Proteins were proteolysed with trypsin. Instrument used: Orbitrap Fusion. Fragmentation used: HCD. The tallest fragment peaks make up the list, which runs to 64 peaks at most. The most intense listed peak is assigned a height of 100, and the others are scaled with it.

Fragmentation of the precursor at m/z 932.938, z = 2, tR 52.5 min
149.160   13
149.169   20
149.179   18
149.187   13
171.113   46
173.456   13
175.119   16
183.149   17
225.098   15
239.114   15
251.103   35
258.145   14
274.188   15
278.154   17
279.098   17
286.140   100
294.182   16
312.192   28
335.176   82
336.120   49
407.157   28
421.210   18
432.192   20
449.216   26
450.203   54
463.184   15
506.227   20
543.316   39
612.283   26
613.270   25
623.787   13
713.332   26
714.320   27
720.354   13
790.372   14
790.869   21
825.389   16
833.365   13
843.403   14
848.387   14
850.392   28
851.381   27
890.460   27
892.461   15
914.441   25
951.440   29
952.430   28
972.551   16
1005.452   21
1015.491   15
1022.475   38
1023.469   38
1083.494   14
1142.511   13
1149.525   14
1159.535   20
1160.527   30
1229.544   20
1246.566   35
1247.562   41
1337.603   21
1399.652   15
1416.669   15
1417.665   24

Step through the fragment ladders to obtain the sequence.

Given a precursor m/z of 932.938 and a charge of 2+, the neutral mass equals 1863.861 Da.

In the y series, reading runs from the C-terminus and begins at water plus a proton (19.018):
y2 278.154: +259.136 = a mass that would fit K + M
y3 335.176: +57.022 = G
y4 449.216: +114.040 = N
y5 612.283: +163.067 = Y
y6 713.332: +101.049 = T
y7 850.392: +137.060 = H
y8 951.440: +101.048 = T
y9 1022.475: +71.035 = A
y10 1159.535: +137.060 = H
y11 1246.566: +87.031 = S
Remainder from the last y ion to MH+: 618.30 = an unread stretch

b ladder (N-terminus first), start = proton (1.007):
b2 171.113: +170.106 = a mass that would fit A + V, or G + L/I
b3 286.140: +115.027 = D
b5 506.227: +220.087 = a mass that would fit G + Y
b(n) 843.403: +337.176 = an unread stretch
b(n) 914.441: +71.038 = A
b(n) 1015.491: +101.050 = T
b(n) 1416.669: +401.178 = an unread stretch

The complement of y 1246.566 lies 113.08 from b 506.227: L/I

Result: <170.106>D<220.087>LSHATHTYNG<259.136>, incomplete where a mass is shown. Any L could be I.

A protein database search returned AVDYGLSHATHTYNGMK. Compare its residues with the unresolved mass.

The gap of 170.106 is AV, calculated 170.106.
The gap of 220.087 is YG, calculated 220.085.
The gap of 259.136 is MK, calculated 259.135.
Whole peptide: calculated 1863.857 Da, measured 1863.861.

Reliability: secure
Peak labels: 171.11 b2; 225.10 internal-SH; 239.11 internal-TH; 251.10 internal-DY-CO; 258.15 a3; 278.15 y2; 279.10 internal-DY; 286.14 b3; 335.18 y3; 336.12 internal-DYG; 421.21 internal-YGLS; 432.19 y4-NH3; 449.22 y4; 506.23 b5; 612.28 y5; 623.79 y11^2; 713.33 y6; 790.37 y14^2; 790.87 y14^2 M+1; 825.39 b8-H2O; 833.37 y7-NH3; 843.40 b8; 850.39 y7; 851.38 b16-NH3^2; 914.44 b9; 951.44 y8; 1005.45 y9-NH3; 1015.49 b10; 1022.48 y9; 1023.47 y9 M+1; 1142.51 y10-NH3; 1159.54 y10; 1229.54 y11-NH3; 1246.57 y11; 1247.56 y11 M+1; 1399.65 y13-NH3; 1416.67 b13; 1417.67 b13 M+1